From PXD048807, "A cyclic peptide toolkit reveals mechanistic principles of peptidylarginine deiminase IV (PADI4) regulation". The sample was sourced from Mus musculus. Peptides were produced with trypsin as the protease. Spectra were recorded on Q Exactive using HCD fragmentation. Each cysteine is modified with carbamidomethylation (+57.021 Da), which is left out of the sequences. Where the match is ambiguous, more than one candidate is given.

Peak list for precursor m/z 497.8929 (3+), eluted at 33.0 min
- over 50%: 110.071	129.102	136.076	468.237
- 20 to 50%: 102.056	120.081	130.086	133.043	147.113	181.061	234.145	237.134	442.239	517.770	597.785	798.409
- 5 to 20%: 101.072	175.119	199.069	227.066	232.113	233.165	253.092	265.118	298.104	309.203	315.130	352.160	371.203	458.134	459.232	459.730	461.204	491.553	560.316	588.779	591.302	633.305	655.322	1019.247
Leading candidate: [Gln->pyro-Glu]-QDACVHDLQAHSK
Confidence in the match: 99%
PTMs: cyclisation to pyroglutamate on the N-terminus | Formula: C61H94N20O22S | Calculated monoisotopic mass: 1490.6572 Da | Cleavages seen: 9 of 12 | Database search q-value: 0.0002 | From protein: F-box-like/WD repeat-containing protein TBL1X (Tbl1x, Q9QXE7) | Measured neutral mass: 1490.657 Da | Order not fixed by the main ion series: Q1-D2, D7-Q9
Assignments: imm(Q) = 101.07, imm(H) = 110.07, y1-18 = 129.10, y1-17 = 130.09, imm(C(cam)) = 133.04, y1 = 147.11, a2 = 199.07, b2 = 227.07, y2 = 234.15, internal VH = 237.13, internal HD = 253.09, b3 = 298.10, internal VHD = 352.16, y3 = 371.20, y4 = 442.24, b4 = 458.13, y8-18^2 = 459.23, y8-17^2 = 459.73, y8^2 = 468.24, y9^2 = 517.77, y10-18^2 = 588.78, y10^2 = 597.79, y11^2 = 633.31, y7 = 798.41